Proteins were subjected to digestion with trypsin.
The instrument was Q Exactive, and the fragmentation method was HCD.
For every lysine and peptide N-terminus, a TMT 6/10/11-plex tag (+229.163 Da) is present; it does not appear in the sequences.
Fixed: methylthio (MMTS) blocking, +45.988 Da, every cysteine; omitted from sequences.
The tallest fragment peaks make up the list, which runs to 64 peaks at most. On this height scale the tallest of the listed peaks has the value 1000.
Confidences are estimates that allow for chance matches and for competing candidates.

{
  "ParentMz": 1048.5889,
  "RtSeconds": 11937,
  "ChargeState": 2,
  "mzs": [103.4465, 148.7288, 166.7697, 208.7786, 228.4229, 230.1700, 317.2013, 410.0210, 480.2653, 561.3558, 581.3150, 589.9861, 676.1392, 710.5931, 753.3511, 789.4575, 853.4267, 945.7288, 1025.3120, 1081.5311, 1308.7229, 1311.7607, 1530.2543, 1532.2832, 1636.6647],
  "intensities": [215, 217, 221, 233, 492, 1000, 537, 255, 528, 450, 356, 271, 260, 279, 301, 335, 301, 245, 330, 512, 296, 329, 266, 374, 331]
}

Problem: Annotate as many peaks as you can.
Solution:
230.1700 → intact tag
317.2013 → b(1)
480.2653 → b(2)
561.3558 → y(3)
581.3150 → b(3)
789.4575 → y(5)
853.4267 → b(6)
1081.5311 → b(8)

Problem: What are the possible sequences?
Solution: SYTGSQLDILIDQGK (prob. 0.99)

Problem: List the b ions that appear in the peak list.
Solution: b1, b2, b3, b6 and b8.

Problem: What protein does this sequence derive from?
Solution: S-formylglutathione hydrolase (ESD, A0A5F9CIR3), residues 276 to 290 (other genes whose proteins hold it: 1).

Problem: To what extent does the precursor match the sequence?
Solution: Taking 1048.5856 as the calculated m/z, the error equals +3.1 ppm.